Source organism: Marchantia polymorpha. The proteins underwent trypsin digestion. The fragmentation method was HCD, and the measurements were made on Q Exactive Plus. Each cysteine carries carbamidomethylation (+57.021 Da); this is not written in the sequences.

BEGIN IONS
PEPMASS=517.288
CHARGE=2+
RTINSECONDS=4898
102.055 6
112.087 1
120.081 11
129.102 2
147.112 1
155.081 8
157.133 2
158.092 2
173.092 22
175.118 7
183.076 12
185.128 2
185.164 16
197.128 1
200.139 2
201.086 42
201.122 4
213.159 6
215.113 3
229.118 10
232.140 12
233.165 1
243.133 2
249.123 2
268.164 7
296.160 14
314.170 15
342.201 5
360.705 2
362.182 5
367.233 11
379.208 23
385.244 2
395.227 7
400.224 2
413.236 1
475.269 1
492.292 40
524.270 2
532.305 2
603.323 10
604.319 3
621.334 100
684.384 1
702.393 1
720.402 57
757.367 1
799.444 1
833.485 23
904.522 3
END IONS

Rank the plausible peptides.
1. EALVELFGR	almost certain

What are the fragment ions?
175.118 y1
232.140 y2
379.208 y3
492.292 y4
621.334 y5
720.402 y6
360.705 y6(2+)
833.485 y7
904.522 y8
201.086 b2
314.170 b3
413.236 b4
158.092 y1-NH3
215.113 y2-NH3
362.182 y3-NH3
475.269 y4-NH3
603.323 y5-H2O
702.393 y6-H2O
183.076 b2-H2O
296.160 b3-H2O
395.227 b4-H2O
524.270 b5-H2O
102.055 a1
173.092 a2
385.244 a4
157.133 int AL-CO
185.128 int AL
185.164 int LV-CO
201.122 int VE-CO
213.159 int LV
229.118 int VE
243.133 int EL
342.201 int LVE
112.087 R-NH3 immonium
120.081 F immonium